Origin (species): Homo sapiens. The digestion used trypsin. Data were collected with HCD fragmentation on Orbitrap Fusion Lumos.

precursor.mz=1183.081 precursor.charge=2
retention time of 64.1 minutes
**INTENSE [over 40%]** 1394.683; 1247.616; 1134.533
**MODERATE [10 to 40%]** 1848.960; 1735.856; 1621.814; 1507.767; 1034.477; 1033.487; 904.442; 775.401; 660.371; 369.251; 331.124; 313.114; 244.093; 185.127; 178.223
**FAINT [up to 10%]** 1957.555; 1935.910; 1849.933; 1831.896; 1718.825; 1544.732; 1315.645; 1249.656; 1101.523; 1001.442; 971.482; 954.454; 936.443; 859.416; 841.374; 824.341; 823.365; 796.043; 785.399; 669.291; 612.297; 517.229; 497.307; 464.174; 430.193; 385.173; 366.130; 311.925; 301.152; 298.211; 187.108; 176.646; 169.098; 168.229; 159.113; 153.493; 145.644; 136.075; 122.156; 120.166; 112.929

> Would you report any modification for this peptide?
Yes. Modification(s): a heavy SILAC label on R20.

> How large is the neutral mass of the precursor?
2364.147 Da, from (m/z − 1.00728) × 2.

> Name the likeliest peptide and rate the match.
* SVNESLNNLFITEEDYQALR[Label:13C(6)15N(4)]: 99%

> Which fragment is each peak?
185.127 [y1] | 298.211 [y2] | 369.251 [y3] | 497.307 [y4] | 660.371 [y5] | 775.401 [y6] | 904.442 [y7] | 1033.487 [y8] | 1134.533 [y9] | 1247.616 [y10] | 1394.683 [y11] | 1507.767 [y12] | 1621.814 [y13] | 1735.856 [y14] | 1848.960 [y15] | 187.108 [b2] | 301.152 [b3] | 430.193 [b4] | 517.229 [b5] | 971.482 [b9] | 1718.825 [y14-NH3] | 859.416 [y14-H2O(2+)] | 1831.896 [y15-NH3] | 169.098 [b2-H2O] | 612.297 [b6-H2O] | 841.374 [b8-NH3] | 954.454 [b9-NH3] | 1101.523 [b10-NH3] | 1315.645 [b12-NH3] | 159.113 [a2] | 244.093 [internal-NE] | 313.114 [internal-NES-H2O] | 331.124 [internal-NES] | 136.075 [immonium Y]

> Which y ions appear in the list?
y1, y2, y3, y4, y5, y6, y7, y8, y9, y10, y11, y12, y13, y14 and y15.

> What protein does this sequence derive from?
Clathrin heavy chain 1 (CLTC, Q00610), residues 1462 to 1481.

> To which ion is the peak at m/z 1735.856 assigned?
For m/z 1735.856, the assignment is y14: the last 14 residues (NNLFITEEDYQALR), charge 1+.

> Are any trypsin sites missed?
Zero.